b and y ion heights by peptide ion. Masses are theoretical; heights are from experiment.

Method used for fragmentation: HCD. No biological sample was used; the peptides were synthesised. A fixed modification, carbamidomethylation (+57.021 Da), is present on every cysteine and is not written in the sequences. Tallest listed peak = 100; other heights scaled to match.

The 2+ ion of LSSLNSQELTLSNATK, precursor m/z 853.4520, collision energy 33
147.113|17 y1
201.123|50 b2
248.160|35 y2
288.155|35 b3
319.198|25 y3
401.239|7 b4
433.241|39 y4
515.282|10 b5
520.273|100 y5
552.798|1 y10++
602.314|7 b6
633.357|55 y6
653.336|1 y12++
709.878|1 y13++
730.373|3 b7
734.404|82 y7
753.394|1 y14++
847.488|60 y8
859.416|3 b8
972.500|1 b9
976.531|54 y9
1073.547|1 b10
1104.589|27 y10
1191.622|55 y11
1305.664|44 y12
1418.749|5 y13
1505.781|5 y14
1592.813|2 y15

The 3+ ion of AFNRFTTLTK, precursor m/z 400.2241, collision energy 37
147.113|92 y1
181.126|1 y3++
219.113|12 b2
245.132|3 b4++
248.160|100 y2
333.156|1 b3
361.245|14 y3
433.758|1 y7++
462.292|9 y4
489.257|13 b4
490.780|9 y8++
563.340|5 y5
564.314|4 y9++
636.325|2 b5
710.408|3 y6
737.373|1 b6
838.421|1 b7
866.509|1 y7
980.552|1 y8

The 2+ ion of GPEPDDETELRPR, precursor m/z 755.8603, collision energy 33
155.081|22 b2
175.119|4 y1
272.172|14 y2
284.124|13 b3
386.227|2 y6++
428.273|3 y3
450.749|21 y7++
496.204|3 b5
508.262|35 y8++
541.357|12 y4
565.775|1 y9++
611.231|6 b6
614.302|100 y10++
678.823|6 y11++
727.350|5 y12++
740.273|1 b7
771.447|6 y6
900.490|13 y7
970.364|2 b9
1015.517|6 y8
1130.544|2 y9
1227.596|11 y10
1239.549|5 b11
1336.602|1 b12
1356.639|2 y11